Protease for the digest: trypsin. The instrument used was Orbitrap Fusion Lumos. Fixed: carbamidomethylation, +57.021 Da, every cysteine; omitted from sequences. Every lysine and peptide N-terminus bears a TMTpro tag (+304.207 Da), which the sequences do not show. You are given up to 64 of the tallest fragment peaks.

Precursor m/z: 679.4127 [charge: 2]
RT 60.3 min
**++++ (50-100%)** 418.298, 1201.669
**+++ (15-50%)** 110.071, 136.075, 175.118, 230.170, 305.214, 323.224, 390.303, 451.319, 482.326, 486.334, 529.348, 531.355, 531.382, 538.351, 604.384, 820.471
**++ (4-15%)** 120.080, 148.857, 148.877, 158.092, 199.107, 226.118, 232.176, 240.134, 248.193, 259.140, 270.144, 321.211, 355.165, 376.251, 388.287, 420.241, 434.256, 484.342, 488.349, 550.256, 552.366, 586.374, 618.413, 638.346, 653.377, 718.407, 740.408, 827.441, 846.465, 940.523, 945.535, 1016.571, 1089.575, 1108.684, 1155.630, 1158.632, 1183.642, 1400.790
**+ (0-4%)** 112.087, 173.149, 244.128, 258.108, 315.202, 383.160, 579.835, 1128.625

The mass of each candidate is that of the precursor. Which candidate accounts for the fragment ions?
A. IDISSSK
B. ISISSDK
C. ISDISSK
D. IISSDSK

D.

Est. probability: 0.99
Annotation: y1+ at 451.319; y2+ at 538.351; y3+ at 653.377; y4+ at 740.408; y5+ at 827.441; y6+ at 940.523; b1+ at 418.298; b2+ at 531.382; b3+ at 618.413; b5+ at 820.471; a1+ at 390.303; whole tag at 305.214